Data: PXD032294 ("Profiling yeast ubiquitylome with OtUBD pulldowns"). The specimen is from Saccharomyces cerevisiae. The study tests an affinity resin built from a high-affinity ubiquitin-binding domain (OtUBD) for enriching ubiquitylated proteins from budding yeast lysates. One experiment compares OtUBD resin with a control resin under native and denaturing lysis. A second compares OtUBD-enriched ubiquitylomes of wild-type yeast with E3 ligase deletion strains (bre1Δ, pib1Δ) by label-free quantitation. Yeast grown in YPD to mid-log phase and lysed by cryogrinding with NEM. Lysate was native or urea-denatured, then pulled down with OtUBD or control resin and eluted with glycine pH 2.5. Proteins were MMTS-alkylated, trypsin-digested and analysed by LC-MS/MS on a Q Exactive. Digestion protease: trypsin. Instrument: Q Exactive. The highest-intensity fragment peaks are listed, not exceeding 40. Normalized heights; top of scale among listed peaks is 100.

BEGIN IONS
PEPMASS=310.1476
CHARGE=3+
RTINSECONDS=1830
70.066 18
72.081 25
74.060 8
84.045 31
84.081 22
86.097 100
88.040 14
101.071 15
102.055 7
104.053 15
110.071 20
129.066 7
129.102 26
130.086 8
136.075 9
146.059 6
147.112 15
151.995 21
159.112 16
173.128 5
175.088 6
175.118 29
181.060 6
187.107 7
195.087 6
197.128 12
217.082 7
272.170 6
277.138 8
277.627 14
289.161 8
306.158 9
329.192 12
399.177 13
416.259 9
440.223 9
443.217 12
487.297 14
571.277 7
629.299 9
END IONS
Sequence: DEIQHMR
Conf.: 98%
Chemical formula: C37H61N13O13S
Theoretical neutral mass: 927.4233 Da
Explained intensity: 47%
Bonds covered: 4 of 6
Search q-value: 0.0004
Protein: Pyruvate dehydrogenase E1 component subunit alpha, mitochondrial (PDA1, P16387)
Location: 325-331
Organism: Saccharomyces cerevisiae
Precursor neutral mass: 927.421 Da
Stretches of unproven order: D1-I3
Fragment annotation: y1 (175.118) | y2 (306.158) | y3 (443.217) | y4 (571.277) | y4-NH3(2+) (277.627) | a1 (88.040) | a2 (217.082) | imm(E-H2O) (84.045) | imm(L/I) (86.097) | imm(Q) (101.071) | imm(E) (102.055) | imm(M) (104.053) | imm(H) (110.071)